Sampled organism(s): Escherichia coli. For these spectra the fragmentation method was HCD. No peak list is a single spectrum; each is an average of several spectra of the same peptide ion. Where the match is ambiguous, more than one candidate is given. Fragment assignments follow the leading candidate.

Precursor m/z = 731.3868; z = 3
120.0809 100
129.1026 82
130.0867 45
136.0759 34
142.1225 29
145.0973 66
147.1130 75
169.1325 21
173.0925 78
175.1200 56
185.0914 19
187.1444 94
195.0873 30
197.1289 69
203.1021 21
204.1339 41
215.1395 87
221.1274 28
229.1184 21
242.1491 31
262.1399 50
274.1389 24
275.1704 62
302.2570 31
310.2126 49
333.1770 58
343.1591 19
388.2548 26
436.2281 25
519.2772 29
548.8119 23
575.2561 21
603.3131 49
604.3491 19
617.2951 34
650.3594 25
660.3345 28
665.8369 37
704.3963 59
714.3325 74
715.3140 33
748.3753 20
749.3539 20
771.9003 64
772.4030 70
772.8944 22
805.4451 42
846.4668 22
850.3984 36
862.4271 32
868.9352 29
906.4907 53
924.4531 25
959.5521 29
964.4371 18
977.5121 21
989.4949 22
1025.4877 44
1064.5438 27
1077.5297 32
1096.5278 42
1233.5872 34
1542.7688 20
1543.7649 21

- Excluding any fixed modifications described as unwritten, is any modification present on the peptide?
  No, nothing to report.

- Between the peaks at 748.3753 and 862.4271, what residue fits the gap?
  The two peaks differ by 114.0518; this matches asparagine (N), residue mass 114.0429.

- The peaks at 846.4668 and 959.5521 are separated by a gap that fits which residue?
  gap=113.0853; residue=leucine or isoleucine (L/I); residue mass=113.0841

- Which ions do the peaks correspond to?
  147.1130 is y1 +K; 262.1399 is y2 +D; 333.1770 is y3 +A; 519.2772 is y5 +SV; 748.3753 is y7 +TQ; 862.4271 is y8 +N; 1025.4877 is y9 +Y; 1096.5278 is y10 +A; 1233.5872 is y11 +H; 617.2951 is y11++; 1542.7688 is y14 +PVI; 771.9003 is y14++; 868.9352 is y16++ +GH; 989.4949 is y18++ +LQ; 215.1395 is b2 +LT; 650.3594 is b6; 846.4668 is b8 +PV; 959.5521 is b9 +I; 548.8119 is b10++ +H; 129.1026 is y1-H2O; 130.0867 is y1-NH3; 924.4531 is y17-NH3++; 197.1289 is b2-H2O; 310.2126 is b3-H2O; 187.1444 is a2; 195.0873 is int. GH; 242.1491 is int. LQ; 436.2281 is int. LQGH; 136.0759 is immonium Y; 772.4030 is y14++ isotope; 772.8944 is y14++ 2nd isotope; 1543.7649 is y14 isotope

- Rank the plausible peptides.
  LTLQGHPVIHAYNTQSVADK, 0.99

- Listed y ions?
  y1, y2, y3, y5, y7, y8, y9, y10, y11, y14, y16 and y18.

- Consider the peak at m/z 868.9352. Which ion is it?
  What appears at m/z 868.9352 is y16++, namely the last 16 residues (GHPVIHAYNTQSVADK), charge 2+.

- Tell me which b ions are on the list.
  b2, b6, b8, b9 and b10.